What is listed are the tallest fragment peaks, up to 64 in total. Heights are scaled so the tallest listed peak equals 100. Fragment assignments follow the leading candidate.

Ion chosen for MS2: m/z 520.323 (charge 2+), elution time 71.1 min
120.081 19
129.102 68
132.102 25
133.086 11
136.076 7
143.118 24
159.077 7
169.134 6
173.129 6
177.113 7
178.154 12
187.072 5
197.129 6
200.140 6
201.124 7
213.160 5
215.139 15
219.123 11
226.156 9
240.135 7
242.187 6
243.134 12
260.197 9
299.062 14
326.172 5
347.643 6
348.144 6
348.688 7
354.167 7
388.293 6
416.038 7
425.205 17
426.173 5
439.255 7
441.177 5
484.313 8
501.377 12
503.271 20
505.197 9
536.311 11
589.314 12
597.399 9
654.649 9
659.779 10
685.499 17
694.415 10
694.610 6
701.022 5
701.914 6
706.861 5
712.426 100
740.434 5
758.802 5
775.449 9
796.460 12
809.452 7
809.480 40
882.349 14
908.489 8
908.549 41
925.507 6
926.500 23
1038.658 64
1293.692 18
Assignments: 132.10 = y1, 484.31 = b4, 597.40 = b5, 712.43 = b6, 809.48 = b7, 908.55 = b8, 213.16 = y2-H2O, 240.14 = b2-H2O, 694.42 = b6-H2O, 326.17 = internal LDP, 439.26 = internal ILDP
Candidates:
1) KELILDPVL (prob. 99%)
PTMs: none | Monoisotopic mass: 1038.6325 Da | Protein match: Mediator of RNA polymerase II transcription subunit 12-like protein (MED12L, Q86YW9) | Neutral mass: 1038.631 Da

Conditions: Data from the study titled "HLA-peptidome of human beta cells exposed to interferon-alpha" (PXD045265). The sample analysed here came from Homo sapiens. Recorded for this sample: strain: ECN90 beta-cell line; material: pancreatic beta cells; treatment: interferon-alpha; fraction: odd HPLC fractions pool. Which protease was used? None; the peptides were measured undigested. These spectra were measured on Q Exactive HF.